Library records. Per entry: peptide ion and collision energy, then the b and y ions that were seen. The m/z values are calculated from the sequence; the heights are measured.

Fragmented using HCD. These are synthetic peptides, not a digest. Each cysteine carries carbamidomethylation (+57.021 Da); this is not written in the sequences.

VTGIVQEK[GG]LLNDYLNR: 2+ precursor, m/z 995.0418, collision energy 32
  175.12,17 = y1
  201.12,21 = b2
  258.14,31 = b3
  289.16,24 = y2
  371.23,69 = b4
  402.25,23 = y3
  470.30,18 = b5
  565.31,70 = y4
  598.36,14 = b6
  680.34,29 = y5
  696.37,5 = y10^2+
  727.40,11 = b7
  760.40,6 = y11^2+
  794.38,88 = y6
  809.93,13 = y12^2+
  866.47,5 = y13^2+
  894.98,11 = y14^2+
  907.46,100 = y7
  945.51,6 = y15^2+
  969.54,11 = b8
  1020.55,98 = y8
  1082.62,5 = b9
  1195.70,8 = b10
  1262.69,87 = y9
  1391.73,77 = y10
  1519.79,91 = y11
  1618.85,55 = y12

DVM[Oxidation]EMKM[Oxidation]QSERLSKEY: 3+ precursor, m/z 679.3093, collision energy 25
  182.08,100 = y1
  215.10,29 = b2
  311.12,14 = y2
  362.14,36 = b3
  491.18,14 = b4
  643.81,21 = y10^2+
  707.85,29 = y11^2+
  755.84,14 = b12^2+
  773.37,29 = y12^2+
  799.35,21 = b13^2+
  837.89,43 = y13^2+
  863.40,86 = b14^2+
  911.41,71 = y14^2+
  927.92,43 = b15^2+

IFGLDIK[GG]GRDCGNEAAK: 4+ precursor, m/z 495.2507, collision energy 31
  147.11,15 = y1
  218.15,10 = y2
  261.16,18 = b2
  289.19,8 = y3
  318.18,12 = b3
  418.23,2 = y4
  431.27,2 = b4
  440.54,4 = y11^3+
  478.24,15 = y12^3+
  510.73,1 = y9^2+
  516.58,5 = y13^3+
  532.27,2 = y5
  539.24,75 = y10^2+
  546.29,8 = b5
  554.27,13 = y14^3+
  589.29,5 = y6
  611.30,2 = b16^3+
  622.30,20 = y16^3+
  659.38,3 = b6
  660.31,65 = y11^2+
  716.85,36 = y12^2+
  749.32,4 = y7
  774.37,100 = y13^2+
  830.91,24 = y14^2+
  859.42,31 = y15^2+
  864.35,2 = y8

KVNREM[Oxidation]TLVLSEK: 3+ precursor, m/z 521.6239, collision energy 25
  147.11,17 = y1
  363.19,4 = y3
  476.27,9 = y4
  494.77,13 = b8^2+
  544.30,17 = b9^2+
  575.34,13 = y5
  600.84,9 = b10^2+
  644.36,9 = b11^2+
  668.35,61 = y11^2+
  708.88,13 = b12^2+
  717.88,100 = y12^2+

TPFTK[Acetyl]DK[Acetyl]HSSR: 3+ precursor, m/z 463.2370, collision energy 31
  175.12,21 = y1
  199.11,16 = b2
  243.62,11 = y4^2+
  262.15,10 = y2
  328.68,39 = y5^2+
  346.18,6 = b3
  349.18,43 = y3
  386.19,6 = y6^2+
  447.22,2 = b4
  471.24,44 = y7^2+
  486.24,37 = y4
  521.77,100 = y8^2+
  595.30,88 = y9^2+
  643.83,20 = y10^2+
  656.35,21 = y5
  732.36,3 = b6
  771.37,35 = y6
  941.48,16 = y7
  1042.53,9 = y8
  1189.60,3 = y9

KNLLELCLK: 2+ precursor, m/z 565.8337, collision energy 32
  147.11,51 = y1
  243.15,17 = b2
  260.20,34 = y2
  356.23,30 = b3
  420.23,55 = y3
  436.24,2 = b7^2+
  469.31,15 = b4
  533.31,51 = y4
  598.36,19 = b5
  662.35,57 = y5
  711.44,23 = b6
  775.44,72 = y6
  871.47,23 = b7
  888.52,70 = y7
  984.55,15 = b8
  1002.57,100 = y8

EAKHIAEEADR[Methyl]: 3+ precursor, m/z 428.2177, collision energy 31
  188.10,1 = y3^2+
  189.13,55 = y1
  201.09,13 = b2
  290.17,1 = b5^2+
  304.16,25 = y2
  329.18,3 = b3
  375.20,72 = y3
  466.24,19 = b4
  477.74,12 = y8^2+
  504.24,91 = y4
  541.78,5 = y9^2+
  579.32,6 = b5
  633.28,100 = y5
  650.36,2 = b6
  704.32,81 = y6
  817.41,10 = y7
  954.46,2 = y8

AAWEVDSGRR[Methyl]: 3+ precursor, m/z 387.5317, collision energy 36
  143.08,19 = b2
  189.13,63 = y1
  201.63,1 = y3^2+
  245.15,100 = y4^2+
  302.66,11 = y5^2+
  352.20,32 = y6^2+
  416.72,53 = y7^2+
  489.29,8 = y4
  509.76,25 = y8^2+
  545.28,7 = y9^2+
  604.32,9 = y5
  703.38,2 = y6
  832.43,2 = y7